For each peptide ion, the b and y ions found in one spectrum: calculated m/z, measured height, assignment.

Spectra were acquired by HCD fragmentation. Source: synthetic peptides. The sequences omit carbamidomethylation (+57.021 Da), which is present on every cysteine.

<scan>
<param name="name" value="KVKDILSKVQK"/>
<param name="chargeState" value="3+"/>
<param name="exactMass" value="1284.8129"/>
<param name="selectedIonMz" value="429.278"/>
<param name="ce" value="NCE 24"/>
<x>147.113 228.171 251.671 275.171 292.692 295.187 349.234 351.729 356.266 374.240 392.750 408.271 456.797 465.785 471.293 502.335 506.332 529.832 570.361 579.366 584.377 589.367 697.461 702.451 784.493 815.535 930.562</x>
<i>0.15 0.08 0.03 0.04 0.10 0.14 0.16 0.13 0.03 0.14 0.02 0.62 0.05 0.06 0.20 0.12 0.06 0.49 0.23 0.90 0.29 1.00 0.08 0.18 0.05 0.03 0.09</i>
<label>"y1" "b2" "y4++" "y2" "b5++" "y5++" "b6++" "y6++" "b3" "y3" "b7++" "y7++" "b8++" "y8++" "b4" "y4" "b9++" "y9++" "b10++" "y10++" "b5" "y5" "b6" "y6" "b7" "y7" "y8"</label>
</scan>

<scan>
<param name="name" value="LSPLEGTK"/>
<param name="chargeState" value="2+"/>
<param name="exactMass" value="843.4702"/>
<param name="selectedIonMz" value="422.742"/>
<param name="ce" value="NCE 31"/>
<x>147.113 201.123 248.160 305.182 322.684 366.200 434.225 547.309 644.361 731.393</x>
<i>0.10 0.26 0.01 0.11 1.00 0.07 0.18 0.19 0.75 0.16</i>
<label>"y1" "b2" "y2" "y3" "y6++" "y7++" "y4" "y5" "y6" "y7"</label>
</scan>

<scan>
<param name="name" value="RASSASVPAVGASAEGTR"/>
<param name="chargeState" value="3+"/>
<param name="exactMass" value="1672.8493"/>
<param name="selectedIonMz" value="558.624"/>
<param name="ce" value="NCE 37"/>
<x>158.092 175.119 267.138 276.167 280.643 315.178 330.177 333.188 378.704 402.210 414.222 424.217 462.231 463.756 473.247 492.267 508.262 533.268 560.279 620.300 659.347 691.337 748.358 756.400 827.437 847.427 918.464 926.505 983.527 1015.517 1054.564</x>
<i>0.03 0.09 0.01 0.02 0.01 0.02 0.03 0.20 0.11 0.03 0.03 0.01 0.10 0.01 0.05 0.01 0.06 0.17 0.44 0.33 0.85 0.20 1.00 0.01 0.43 0.35 0.19 0.03 0.02 0.18 0.01</i>
<label>"b3++" "y1" "y5++" "y2" "b6++" "b3" "b7++" "y3" "b8++" "b4" "b9++" "y9++" "y4" "b10++" "b5" "b11++" "y11++" "y5" "b6" "y6" "b7" "y7" "y8" "b8" "b9" "y9" "y10" "b10" "b11" "y11" "b12"</label>
</scan>

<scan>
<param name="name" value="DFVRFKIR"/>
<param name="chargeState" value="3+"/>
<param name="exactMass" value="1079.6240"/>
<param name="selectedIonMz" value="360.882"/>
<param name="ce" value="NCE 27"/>
<x>144.605 175.119 208.653 259.640 263.103 282.187 288.203 360.237 362.171 409.772 416.298 453.763 483.306 518.272 563.366 665.341 793.436</x>
<i>0.01 0.07 0.01 0.01 0.04 0.01 0.11 0.17 0.01 1.00 0.02 0.01 0.16 0.01 0.03 0.01 0.01</i>
<label>"y2++" "y1" "y3++" "b4++" "b2" "y4++" "y2" "y5++" "b3" "y6++" "y3" "b7++" "y7++" "b4" "y4" "b5" "b6"</label>
</scan>

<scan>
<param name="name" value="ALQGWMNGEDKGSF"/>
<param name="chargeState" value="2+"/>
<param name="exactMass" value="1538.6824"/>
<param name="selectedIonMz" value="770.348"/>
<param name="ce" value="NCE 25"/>
<x>166.086 185.128 253.118 313.187 370.208 438.235 553.262 556.288 678.288 682.304 687.809 739.326 853.369 984.409 1227.510 1355.568</x>
<i>0.18 0.29 0.18 0.25 0.24 0.10 0.24 0.28 0.53 0.10 0.31 0.51 0.54 0.88 1.00 0.10</i>
<label>"y1" "b2" "y2" "b3" "b4" "y4" "y5" "b5" "y12++" "y6" "b13++" "y7" "y8" "y9" "y11" "y12"</label>
</scan>

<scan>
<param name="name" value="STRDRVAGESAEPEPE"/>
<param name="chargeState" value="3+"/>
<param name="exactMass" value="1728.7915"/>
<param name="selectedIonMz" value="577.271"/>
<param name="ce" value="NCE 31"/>
<x>148.060 245.113 460.215 471.209 486.746 530.263 565.781 616.316 630.302 678.829 743.350 1259.597</x>
<i>0.01 0.62 0.02 0.01 0.02 0.01 0.03 0.03 0.29 0.04 1.00 0.01</i>
<label>"y1" "y2" "b4" "y4" "b9++" "b10++" "b11++" "b5" "b12++" "b13++" "b14++" "b12"</label>
</scan>

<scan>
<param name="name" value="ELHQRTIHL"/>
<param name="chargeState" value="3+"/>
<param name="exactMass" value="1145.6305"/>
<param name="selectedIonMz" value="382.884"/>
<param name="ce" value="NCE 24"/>
<x>132.102 243.134 269.161 320.200 332.680 380.193 384.230 439.746 452.759 483.293 508.275 509.301 639.394 767.452 878.484</x>
<i>0.26 0.04 0.07 0.07 0.01 0.04 0.58 0.07 1.00 0.02 0.31 0.15 0.01 0.04 0.08</i>
<label>"y1" "b2" "y2" "y5++" "b5++" "b3" "y6++" "b7++" "y7++" "y4" "b8++" "y8++" "y5" "y6" "b7"</label>
</scan>

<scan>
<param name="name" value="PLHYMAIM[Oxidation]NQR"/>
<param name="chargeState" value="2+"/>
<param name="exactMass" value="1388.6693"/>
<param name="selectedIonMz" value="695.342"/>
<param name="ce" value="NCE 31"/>
<x>175.119 348.203 417.220 511.266 590.273 642.307 677.340 713.344 748.377 879.418 1042.481</x>
<i>0.22 0.59 0.06 0.19 1.00 0.14 0.22 0.06 0.36 0.59 0.77</i>
<label>"y1" "b3" "y3" "b4" "y9++" "b5" "y5" "b6" "y6" "y7" "y8"</label>
</scan>

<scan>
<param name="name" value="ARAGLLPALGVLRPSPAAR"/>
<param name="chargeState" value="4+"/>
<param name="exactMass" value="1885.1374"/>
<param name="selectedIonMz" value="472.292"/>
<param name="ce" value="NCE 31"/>
<x>175.119 291.690 340.216 356.204 375.735 377.720 414.246 434.262 435.598 469.288 483.796 512.307 568.849 582.372 598.331 604.367 652.893 750.462 920.568</x>
<i>0.08 0.02 0.09 0.03 0.02 0.02 0.01 0.06 0.28 0.41 0.11 1.00 0.70 0.57 0.10 0.58 0.82 0.21 0.01</i>
<label>"y1" "b6++" "b7++" "b4" "b8++" "y7++" "y4" "y8++" "y13+++" "b5" "y9++" "y10++" "y11++" "b6" "y6" "y12++" "y13++" "b8" "b10"</label>
</scan>

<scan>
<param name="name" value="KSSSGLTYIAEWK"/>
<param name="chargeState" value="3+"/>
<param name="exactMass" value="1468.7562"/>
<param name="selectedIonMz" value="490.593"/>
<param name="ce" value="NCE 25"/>
<x>147.113 267.140 280.656 303.166 323.682 331.179 333.192 405.213 412.711 447.220 455.737 462.235 469.253 533.272 560.304 646.356 661.352 809.419 824.415 910.467 937.499 1008.536</x>
<i>0.04 0.02 0.01 0.01 0.12 0.10 0.26 0.11 0.02 0.16 0.06 0.11 0.02 1.00 0.44 0.68 0.43 0.33 0.46 0.10 0.03 0.01</i>
<label>"y1" "y4++" "b6++" "b3" "y5++" "b7++" "y2" "y6++" "b8++" "b5" "y7++" "y3" "b9++" "y4" "b6" "y5" "b7" "y6" "b8" "y7" "b9" "b10"</label>
</scan>

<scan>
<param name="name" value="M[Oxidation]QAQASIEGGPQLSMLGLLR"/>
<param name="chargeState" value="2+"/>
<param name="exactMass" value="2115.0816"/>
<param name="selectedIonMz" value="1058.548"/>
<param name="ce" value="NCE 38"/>
<x>175.119 276.101 288.203 347.138 401.287 458.309 475.197 546.234 571.393 633.266 702.433 789.465 902.549 1127.661 1184.682 1241.703 1370.746 1483.830 1570.862 1641.899</x>
<i>0.46 0.99 0.17 1.00 0.08 0.28 0.25 0.12 0.17 0.04 0.15 0.34 0.17 0.46 0.29 0.99 0.71 0.27 0.39 0.21</i>
<label>"y1" "b2" "y2" "b3" "y3" "y4" "b4" "b5" "y5" "b6" "y6" "y7" "y8" "y10" "y11" "y12" "y13" "y14" "y15" "y16"</label>
</scan>